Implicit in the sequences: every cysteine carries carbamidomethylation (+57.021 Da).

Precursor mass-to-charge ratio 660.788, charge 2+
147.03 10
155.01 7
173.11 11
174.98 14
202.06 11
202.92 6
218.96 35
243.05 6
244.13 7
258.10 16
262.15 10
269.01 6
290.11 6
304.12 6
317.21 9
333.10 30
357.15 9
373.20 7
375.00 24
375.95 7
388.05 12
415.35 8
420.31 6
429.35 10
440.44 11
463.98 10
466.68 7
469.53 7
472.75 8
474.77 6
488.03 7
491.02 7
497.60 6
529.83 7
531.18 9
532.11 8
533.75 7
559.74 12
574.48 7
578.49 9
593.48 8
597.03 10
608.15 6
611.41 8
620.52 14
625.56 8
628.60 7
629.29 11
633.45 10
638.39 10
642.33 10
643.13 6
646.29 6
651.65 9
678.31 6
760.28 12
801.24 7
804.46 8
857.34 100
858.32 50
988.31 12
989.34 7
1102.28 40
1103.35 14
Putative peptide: AM[+15.9949]NMPNDNIER, 98%
Modifications: oxidation on M2 | Formula: C51H85N17O20S2 | Calculated mass: 1319.5598 Da | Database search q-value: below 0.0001 | Source protein: Probable transcriptional regulatory protein HMPREF0389_00396 (HMPREF0389_00396, D6GS40) | Location: 55-65 | Taxon: Filifactor alocis | Neutral mass: 1319.561 Da | Residues the ladder does not order: A1-M2, N8-I9
Peak identities: 174.98: y1, 218.96: b2, 304.12: y2, 333.10: b3, 429.35: y7++, 463.98: b4, 531.18: y4, 646.29: y5, 651.65: precursor-H2O++, 760.28: y6, 857.34: y7, 858.32: y7 13C, 988.31: y8, 1102.28: y9, 1103.35: y9 13C

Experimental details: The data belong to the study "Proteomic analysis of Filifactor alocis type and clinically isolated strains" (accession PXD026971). Sampled organism(s): Filifactor alocis. The sample: material: cells; medium: fastidious anaerobe agar; time: 3 days; extract: tryptic digest (PreOmics iST). Proteins were proteolysed with trypsin. The instrument in this experiment was Orbitrap Fusion; ions were fragmented by HCD. Expect fragment mass errors of up to 0.5 m/z.